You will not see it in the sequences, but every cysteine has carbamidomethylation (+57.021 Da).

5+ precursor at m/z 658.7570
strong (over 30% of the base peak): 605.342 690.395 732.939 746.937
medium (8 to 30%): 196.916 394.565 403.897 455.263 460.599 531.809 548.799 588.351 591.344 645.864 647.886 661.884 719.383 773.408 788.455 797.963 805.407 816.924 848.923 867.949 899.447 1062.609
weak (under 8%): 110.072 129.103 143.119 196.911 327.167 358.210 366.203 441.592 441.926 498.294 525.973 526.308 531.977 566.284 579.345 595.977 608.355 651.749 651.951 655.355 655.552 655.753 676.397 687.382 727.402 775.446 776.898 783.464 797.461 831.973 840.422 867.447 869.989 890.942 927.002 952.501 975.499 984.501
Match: HRVHAQRPNLIGLTSGDM[Oxidation]DLPPREKPPNK
Conf.: 99%
Competing matches: none
Chemical formula: C141H233N47O42S | Calculated monoisotopic mass: 3288.7262 Da | Bonds covered: 14 of 28 | Source protein: RNA-binding protein 26 (RBM26, Q5T8P6) | Position in protein: 450-478
Peak identities:
| m/z | ion |
|---|---|
| 110.072 | imm. H |
| 129.103 | y1-H2O |
| 358.210 | y3 |
| 366.203 | b9+++ |
| 403.897 | b10+++ |
| 441.592 | b11+++ |
| 441.926 | b11+++ isotope |
| 455.263 | y4 |
| 460.599 | b12+++ |
| 498.294 | b13+++ |
| 531.809 | y9++ |
| 531.977 | b14+++ |
| 548.799 | b9++ |
| 566.284 | y15+++ |
| 579.345 | y10-H2O++ |
| 588.351 | y10++ |
| 605.342 | b10++ |
| 608.355 | PPREK internal |
| 645.864 | y11++ |
| 655.355 | parent-NH3^5 |
| 655.552 | parent-NH3^5 isotope |
| 655.753 | parent-NH3^5 2nd isotope |
| 661.884 | b11++ |
| 687.382 | y12-CH4SO++ |
| 690.395 | b12++ |
| 719.383 | y12++ |
| 746.937 | b13++ |
| 773.408 | y14-CH4SO++ |
| 776.898 | y13++ |
| 788.455 | b14-H2O++ |
| 797.461 | b14++ |
| 797.963 | b14++ isotope |
| 805.407 | y14++ |
| 816.924 | y15-CH4SO++ |
| 831.973 | b15-H2O++ |
| 848.923 | y15++ |
| 867.447 | y16-CH4SO++ |
| 867.949 | y16-CH4SO++ isotope |
| 890.942 | y16-NH3++ |
| 899.447 | y16++ |
| 927.002 | b17++ |
| 952.501 | y18-CH4SO++ |
| 975.499 | y18-H2O++ |
| 984.501 | y18++ |
| 1062.609 | y9 |

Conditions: Sample origin: Homo sapiens. Recorded for this sample: strain: HEK293; material: cells; fraction: 11. Enzymatic digestion was performed using trypsin. Fragmentation: HCD.